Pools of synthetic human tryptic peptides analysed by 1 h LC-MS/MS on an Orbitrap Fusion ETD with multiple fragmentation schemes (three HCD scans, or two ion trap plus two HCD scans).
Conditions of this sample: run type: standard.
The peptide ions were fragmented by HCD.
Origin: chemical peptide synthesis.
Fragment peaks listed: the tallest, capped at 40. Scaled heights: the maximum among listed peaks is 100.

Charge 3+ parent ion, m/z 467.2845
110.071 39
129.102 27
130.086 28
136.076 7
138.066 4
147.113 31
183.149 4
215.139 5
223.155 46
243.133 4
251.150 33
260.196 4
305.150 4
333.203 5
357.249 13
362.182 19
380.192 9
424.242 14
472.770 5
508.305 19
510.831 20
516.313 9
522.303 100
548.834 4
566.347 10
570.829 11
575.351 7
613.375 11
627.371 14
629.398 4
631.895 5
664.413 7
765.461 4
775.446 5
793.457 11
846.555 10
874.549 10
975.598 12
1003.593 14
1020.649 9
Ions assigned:
mz,ion
147.113,y1 +K
260.196,y2 +L
357.249,y3 +P
1020.649,y9
510.831,y9++
575.351,y10++ +E
631.895,y11++ +I
251.150,b2 +HI
380.192,b3 +E
424.242,b7++
472.770,b8++ +P
522.303,b9++ +V
570.829,b10++ +P
627.371,b11++ +L
129.102,y1-H2O
130.086,y1-NH3
566.347,y10-H2O++
362.182,b3-H2O
223.155,a2
215.139,int(TL)
243.133,int(IE)
664.413,int(PTLRPV)
110.071,imm(H)
Call: HIEPTLRPVPLK
Probability: 99%
Close rivals: none close
Formula: C65H110N18O16 | Precursor error: -2.2 ppm | Matched intensity: 77% | Neutral mass: 1398.832 Da